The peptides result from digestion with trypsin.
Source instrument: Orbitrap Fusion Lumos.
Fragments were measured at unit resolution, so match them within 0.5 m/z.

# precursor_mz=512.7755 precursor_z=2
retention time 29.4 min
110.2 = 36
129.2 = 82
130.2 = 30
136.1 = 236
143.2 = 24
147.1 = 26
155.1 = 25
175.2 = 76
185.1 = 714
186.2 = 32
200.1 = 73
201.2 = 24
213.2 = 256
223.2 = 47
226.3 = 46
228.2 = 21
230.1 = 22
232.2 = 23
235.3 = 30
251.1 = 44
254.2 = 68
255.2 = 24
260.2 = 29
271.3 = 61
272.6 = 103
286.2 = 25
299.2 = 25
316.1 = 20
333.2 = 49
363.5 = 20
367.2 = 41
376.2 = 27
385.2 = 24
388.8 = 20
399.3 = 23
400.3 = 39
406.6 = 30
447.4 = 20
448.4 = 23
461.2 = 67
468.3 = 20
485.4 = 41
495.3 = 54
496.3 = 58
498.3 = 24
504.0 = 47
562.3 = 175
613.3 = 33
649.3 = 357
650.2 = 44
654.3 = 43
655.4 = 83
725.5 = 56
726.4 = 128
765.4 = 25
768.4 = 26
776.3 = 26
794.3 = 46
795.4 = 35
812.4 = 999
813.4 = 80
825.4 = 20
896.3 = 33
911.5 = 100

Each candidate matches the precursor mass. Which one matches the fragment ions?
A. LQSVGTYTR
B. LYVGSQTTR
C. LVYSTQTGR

LVYSTQTGR, candidate C. b and y ions matched in the spectrum: 4 for A, 4 for B and 11 for C.

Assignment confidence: 0.99
Fragment matches: immonium Y 136.1, y1 175.2, a2 185.1, b2 213.2, y2 232.2, y5-H2O²⁺ 272.6, y3 333.2, b3 376.2, y4 461.2, y5 562.3, y6 649.3, y6 M+1 650.2, a7 765.4, b7-NH3 776.3, y7-H2O 794.3, y7 812.4, y7 M+1 813.4, y8 911.5